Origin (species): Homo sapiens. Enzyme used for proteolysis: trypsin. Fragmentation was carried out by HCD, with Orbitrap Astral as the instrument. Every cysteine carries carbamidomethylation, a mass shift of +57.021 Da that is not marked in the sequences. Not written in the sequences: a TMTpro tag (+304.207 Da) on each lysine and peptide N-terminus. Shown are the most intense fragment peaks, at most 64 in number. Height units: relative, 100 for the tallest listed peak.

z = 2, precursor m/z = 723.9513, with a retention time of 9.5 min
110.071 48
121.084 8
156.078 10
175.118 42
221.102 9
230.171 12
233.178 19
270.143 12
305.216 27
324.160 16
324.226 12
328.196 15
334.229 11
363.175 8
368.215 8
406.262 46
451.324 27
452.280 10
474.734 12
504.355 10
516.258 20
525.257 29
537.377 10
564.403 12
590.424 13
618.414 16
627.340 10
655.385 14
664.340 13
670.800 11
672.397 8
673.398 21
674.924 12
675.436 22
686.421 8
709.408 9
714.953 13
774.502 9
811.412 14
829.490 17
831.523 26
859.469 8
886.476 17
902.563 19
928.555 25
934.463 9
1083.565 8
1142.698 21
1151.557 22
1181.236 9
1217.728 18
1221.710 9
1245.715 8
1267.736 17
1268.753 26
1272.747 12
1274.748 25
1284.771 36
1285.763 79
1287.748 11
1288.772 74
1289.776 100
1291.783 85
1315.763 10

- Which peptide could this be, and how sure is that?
  TLVGVGASLGLR
Chance of being right: 0.99

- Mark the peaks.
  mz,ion
175.118,y1
673.398,y7
829.490,y9
928.555,y10
406.262,b1
618.414,b3
675.436,b4
774.502,b5
831.523,b6
902.563,b7
328.196,y3-NH3
655.385,y7-H2O
590.424,a3
714.953,parent-H2O 2+
305.216,tag ion

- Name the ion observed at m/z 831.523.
  m/z 831.523 is identified as b6, representing the first 6 residues (TLVGVG), charge 1+.